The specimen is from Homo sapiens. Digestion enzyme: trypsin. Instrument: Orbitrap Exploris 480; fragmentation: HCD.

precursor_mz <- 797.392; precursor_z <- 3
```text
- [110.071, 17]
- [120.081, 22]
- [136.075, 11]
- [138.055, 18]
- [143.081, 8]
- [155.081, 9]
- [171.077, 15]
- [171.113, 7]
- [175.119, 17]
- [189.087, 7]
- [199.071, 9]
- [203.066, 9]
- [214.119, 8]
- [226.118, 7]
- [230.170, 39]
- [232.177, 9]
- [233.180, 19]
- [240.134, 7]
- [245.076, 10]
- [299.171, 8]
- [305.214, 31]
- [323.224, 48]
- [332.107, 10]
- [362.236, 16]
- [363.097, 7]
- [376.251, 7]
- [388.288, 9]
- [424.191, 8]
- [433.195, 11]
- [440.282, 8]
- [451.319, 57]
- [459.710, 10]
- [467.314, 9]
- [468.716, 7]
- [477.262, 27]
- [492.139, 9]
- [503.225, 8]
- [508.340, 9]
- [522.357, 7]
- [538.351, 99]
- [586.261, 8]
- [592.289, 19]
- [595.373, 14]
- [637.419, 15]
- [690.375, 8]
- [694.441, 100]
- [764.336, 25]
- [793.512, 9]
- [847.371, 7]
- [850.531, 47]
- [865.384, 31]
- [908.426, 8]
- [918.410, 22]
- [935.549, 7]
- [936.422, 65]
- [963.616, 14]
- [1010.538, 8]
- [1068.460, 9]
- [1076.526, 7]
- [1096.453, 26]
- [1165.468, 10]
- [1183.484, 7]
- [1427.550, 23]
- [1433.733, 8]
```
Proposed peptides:
* (tmtpro)-GDN(deam)GDTAC(cam)SN(deam)EIGVGVSK(tmtpro): 99%
Theoretical neutral mass: 2389.1564 Da
Share of listed intensity explained: 63%
Species: Homo sapiens
Observed mass: 2389.154 Da
Residues whose order the peaks leave open: G4-D5, N10-E11
Fragment annotation:
451.32 → y1
538.35 → y2
637.42 → y3
694.44 → y4
793.51 → y5
850.53 → y6
963.62 → y7
362.24 → b1
477.26 → b2
592.29 → b3
764.34 → b5
865.38 → b6
936.42 → b7
1096.45 → b8
1183.48 → b9
1427.55 → b11
847.37 → b6-H2O
918.41 → b7-H2O
1165.47 → b9-H2O
908.43 → a7
1068.46 → a8
171.11 → int. IG
203.07 → int. SN(deam)
214.12 → int. GVG
245.08 → int. N(deam)E
332.11 → int. SN(deam)E
363.10 → int. C(cam)SN(deam)
492.14 → int. C(cam)SN(deam)E
305.21 → intact tag